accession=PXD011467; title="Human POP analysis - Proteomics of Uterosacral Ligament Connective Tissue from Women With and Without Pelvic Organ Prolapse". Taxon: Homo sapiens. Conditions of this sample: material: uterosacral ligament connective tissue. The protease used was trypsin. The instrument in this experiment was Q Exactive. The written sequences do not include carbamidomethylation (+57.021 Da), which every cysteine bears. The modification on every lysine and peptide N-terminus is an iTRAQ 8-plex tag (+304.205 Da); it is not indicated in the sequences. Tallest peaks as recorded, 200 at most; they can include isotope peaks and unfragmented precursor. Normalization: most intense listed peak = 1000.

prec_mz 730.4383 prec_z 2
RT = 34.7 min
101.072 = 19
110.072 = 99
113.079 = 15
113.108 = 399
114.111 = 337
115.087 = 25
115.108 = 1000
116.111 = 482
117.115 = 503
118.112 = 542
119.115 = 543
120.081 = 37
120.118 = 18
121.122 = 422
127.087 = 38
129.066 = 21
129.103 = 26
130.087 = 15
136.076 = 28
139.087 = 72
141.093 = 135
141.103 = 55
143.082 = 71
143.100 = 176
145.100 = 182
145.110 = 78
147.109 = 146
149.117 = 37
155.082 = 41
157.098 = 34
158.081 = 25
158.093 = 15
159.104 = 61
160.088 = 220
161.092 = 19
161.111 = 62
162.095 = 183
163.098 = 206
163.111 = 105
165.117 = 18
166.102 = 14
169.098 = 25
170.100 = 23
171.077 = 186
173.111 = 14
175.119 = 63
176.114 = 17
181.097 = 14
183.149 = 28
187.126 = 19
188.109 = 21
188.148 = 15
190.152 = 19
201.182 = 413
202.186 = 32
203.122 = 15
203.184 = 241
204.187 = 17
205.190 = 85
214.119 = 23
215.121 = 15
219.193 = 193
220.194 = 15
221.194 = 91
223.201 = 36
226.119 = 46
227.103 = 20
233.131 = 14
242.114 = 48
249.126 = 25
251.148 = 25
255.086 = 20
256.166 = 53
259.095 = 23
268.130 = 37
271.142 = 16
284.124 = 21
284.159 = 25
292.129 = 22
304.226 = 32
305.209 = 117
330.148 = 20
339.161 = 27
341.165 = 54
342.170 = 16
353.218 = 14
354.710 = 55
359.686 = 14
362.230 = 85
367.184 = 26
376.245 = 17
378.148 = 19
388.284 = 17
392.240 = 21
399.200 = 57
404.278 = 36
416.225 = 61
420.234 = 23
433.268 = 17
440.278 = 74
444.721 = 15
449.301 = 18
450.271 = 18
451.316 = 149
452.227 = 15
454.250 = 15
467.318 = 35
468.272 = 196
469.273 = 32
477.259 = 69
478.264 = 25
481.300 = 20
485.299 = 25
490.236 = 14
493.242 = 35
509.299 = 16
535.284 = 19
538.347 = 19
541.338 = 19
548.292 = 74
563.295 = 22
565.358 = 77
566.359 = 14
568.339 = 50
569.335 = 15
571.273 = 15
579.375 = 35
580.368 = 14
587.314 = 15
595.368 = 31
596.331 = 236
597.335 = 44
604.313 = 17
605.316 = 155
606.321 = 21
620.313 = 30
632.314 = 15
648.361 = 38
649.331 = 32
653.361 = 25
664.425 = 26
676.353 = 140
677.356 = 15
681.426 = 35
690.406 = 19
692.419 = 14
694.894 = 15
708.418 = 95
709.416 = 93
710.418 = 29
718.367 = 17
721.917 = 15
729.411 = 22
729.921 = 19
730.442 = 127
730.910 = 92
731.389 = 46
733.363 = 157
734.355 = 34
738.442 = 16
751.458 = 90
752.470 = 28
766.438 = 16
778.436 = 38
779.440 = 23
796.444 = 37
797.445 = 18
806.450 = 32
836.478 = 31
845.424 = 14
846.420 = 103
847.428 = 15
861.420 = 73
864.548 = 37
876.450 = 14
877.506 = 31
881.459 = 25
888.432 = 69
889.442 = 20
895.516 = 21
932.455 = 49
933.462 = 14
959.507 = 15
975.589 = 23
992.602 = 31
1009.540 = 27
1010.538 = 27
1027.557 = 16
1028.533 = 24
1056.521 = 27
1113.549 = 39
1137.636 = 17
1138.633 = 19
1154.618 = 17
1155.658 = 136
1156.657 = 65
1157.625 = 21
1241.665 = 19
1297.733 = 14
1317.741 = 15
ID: YQISVNK [confident, 99%]
Modifications: only the fixed ones
Formula: C52[13C]14H110N16[15N]2O18
Calculated mass: 1458.8656 Da
Precursor mass error: -2.4 ppm
Bonds covered: 6 of 6
Source protein: Fibrinogen beta chain (FGB, P02675)
Peak assignments: {"451.316": "y1 +K", "565.358": "y2 +N", "664.425": "y3 +V", "751.458": "y4 +S", "864.548": "y5 +I", "992.602": "y6 +Q", "468.272": "b1 +Y", "596.331": "b2 +Q", "796.444": "b4 +IS", "895.516": "b5 +V", "778.436": "b4-H2O", "877.506": "b5-H2O", "440.278": "a1", "568.339": "a2", "681.426": "a3", "721.917": "parent-NH3^2+", "101.072": "Q immonium", "136.076": "Y immonium", "305.209": "whole tag", "113.108": "tag reporter", "114.111": "tag reporter", "115.108": "tag reporter", "116.111": "tag reporter", "117.115": "tag reporter", "118.112": "tag reporter", "119.115": "tag reporter", "120.118": "tag reporter", "121.122": "tag reporter", "469.273": "b1 M+1", "566.359": "y2 M+1", "597.335": "b2 M+1", "779.440": "b4-H2O M+1", "797.445": "b4 M+1"}